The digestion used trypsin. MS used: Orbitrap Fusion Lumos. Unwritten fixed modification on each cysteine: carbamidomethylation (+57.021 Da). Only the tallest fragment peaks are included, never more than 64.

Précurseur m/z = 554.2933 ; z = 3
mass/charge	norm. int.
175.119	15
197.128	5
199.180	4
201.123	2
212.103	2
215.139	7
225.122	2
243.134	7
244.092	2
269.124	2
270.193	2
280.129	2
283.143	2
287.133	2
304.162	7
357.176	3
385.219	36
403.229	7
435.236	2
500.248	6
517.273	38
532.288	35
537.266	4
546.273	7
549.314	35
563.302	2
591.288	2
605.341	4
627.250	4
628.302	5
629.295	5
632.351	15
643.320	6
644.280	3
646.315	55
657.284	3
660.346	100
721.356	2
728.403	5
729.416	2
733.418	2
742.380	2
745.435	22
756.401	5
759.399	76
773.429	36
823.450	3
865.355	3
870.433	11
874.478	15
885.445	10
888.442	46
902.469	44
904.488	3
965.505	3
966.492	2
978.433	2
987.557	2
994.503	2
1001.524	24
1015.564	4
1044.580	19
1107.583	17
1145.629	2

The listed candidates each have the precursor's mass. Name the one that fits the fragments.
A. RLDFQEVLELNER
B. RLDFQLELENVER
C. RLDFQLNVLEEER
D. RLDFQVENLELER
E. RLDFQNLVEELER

B, i.e. RLDFQLELENVER. In terms of matched b and y ions, the counts are 9 for A, 15 for B, 9 for C, 10 for D and 7 for E.

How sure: high
Peak labels: {"y1": 175.119, "internal LE-CO": 215.139, "internal LE-H2O": 225.122, "internal LE": 243.134, "internal EN": 244.092, "b2": 270.193, "y2-NH3": 287.133, "y2": 304.162, "internal LEN": 357.176, "b3": 385.219, "y3": 403.229, "y4-NH3": 500.248, "y4": 517.273, "b4": 532.288, "y5-H2O": 628.302, "y5-NH3": 629.295, "a5": 632.351, "b5-NH3": 643.320, "y5": 646.315, "b5": 660.346, "y6-NH3": 742.380, "a6": 745.435, "b6-NH3": 756.401, "y6": 759.399, "b6": 773.429, "y7-H2O": 870.433, "a7": 874.478, "b7-NH3": 885.445, "y7": 888.442, "b7": 902.469, "a8": 987.557, "y8": 1001.524, "b8": 1015.564}